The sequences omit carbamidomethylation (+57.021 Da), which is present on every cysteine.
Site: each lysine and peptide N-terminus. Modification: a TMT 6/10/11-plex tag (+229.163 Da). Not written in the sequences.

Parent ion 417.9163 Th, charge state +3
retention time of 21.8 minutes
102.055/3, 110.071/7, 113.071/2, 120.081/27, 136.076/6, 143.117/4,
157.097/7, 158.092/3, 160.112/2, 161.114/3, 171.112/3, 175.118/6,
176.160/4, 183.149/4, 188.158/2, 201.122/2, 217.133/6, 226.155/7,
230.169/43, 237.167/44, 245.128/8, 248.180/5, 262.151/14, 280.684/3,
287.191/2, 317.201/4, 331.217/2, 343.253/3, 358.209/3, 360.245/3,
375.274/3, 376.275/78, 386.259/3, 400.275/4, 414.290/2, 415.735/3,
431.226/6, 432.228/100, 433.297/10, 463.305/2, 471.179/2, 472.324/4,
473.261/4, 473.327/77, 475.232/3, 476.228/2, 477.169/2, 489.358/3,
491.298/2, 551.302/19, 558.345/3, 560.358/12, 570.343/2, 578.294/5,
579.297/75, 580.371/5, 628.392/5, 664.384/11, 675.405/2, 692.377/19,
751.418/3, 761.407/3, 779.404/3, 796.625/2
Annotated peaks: y(1) = 376.275, y(2) = 473.327, y(2)(2+) = 237.167, y(3) = 560.358, y(3)(2+) = 280.684, b(1) = 317.201, b(2) = 432.228, b(3) = 579.297, b(4) = 692.377, b(5) = 779.404, b(5)-H2O = 761.407, a(3) = 551.302, a(4) = 664.384, a(5) = 751.418, internal LS = 201.122, imm F = 120.081, cleaved tag = 230.169
Best hit: SDFLSPK, probability 99%
Modifications: only the fixed ones | Chemical formula: C52[13C]8H96N10[15N]2O16 | Precursor mass error: -0.4 ppm | Matched intensity: 73% | Backbone bonds with an ion: 6 of 6 | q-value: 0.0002 | Order not shown by the fragments: none

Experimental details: Taxon: Gallus gallus. The study examines how reticuloendotheliosis virus infection changes the proteome of the chicken bursa of Fabricius over time. Uninfected control chickens were compared with chickens 7, 14, 21 and 28 days after intraperitoneal infection, three chickens per group, using TMT labelling with all groups pooled in each multiplexed set. Sample conditions: strain: specific-pathogen-free chicken; material: bursa of Fabricius; fraction: 5. Proteins were subjected to digestion with trypsin. Spectra from Q Exactive Plus, fragmentation method HCD.